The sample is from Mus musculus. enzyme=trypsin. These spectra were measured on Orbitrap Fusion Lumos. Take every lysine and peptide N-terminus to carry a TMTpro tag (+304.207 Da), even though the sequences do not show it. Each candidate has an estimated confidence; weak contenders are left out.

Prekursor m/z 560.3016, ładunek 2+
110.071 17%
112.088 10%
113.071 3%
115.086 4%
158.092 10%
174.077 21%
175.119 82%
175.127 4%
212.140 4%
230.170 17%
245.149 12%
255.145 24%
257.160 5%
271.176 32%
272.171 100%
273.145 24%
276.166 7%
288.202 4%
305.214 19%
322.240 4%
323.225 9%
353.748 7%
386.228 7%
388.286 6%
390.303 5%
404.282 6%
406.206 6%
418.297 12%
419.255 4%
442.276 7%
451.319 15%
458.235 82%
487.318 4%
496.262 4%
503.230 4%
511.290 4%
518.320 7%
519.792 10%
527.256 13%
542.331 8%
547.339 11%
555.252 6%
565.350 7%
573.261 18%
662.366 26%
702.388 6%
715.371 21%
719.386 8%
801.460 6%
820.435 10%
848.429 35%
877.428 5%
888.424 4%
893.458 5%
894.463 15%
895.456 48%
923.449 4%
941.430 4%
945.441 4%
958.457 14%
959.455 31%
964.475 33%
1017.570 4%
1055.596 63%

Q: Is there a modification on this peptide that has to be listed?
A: Reportable modification: yes; deamidation on N3.

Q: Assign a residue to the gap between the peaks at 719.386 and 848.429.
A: It works out to 129.043, which fits glutamate (E) (residue mass 129.043).

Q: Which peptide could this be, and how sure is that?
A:
* LEN(deam)GEPR (prob. 99%)

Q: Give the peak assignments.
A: 272.171 -> y2, 175.119 -> y1, 458.235 -> y4, 848.429 -> b5, 662.366 -> b3, 255.145 -> y2-NH3, 305.214 -> whole tag, 573.261 -> y5, 418.297 -> b1, 547.339 -> b2, 820.435 -> a5, 112.088 -> imm R-NH3, 158.092 -> y1-NH3, 719.386 -> b4, 555.252 -> y5-H2O, 390.303 -> a1

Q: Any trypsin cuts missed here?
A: Missed cleavages: none.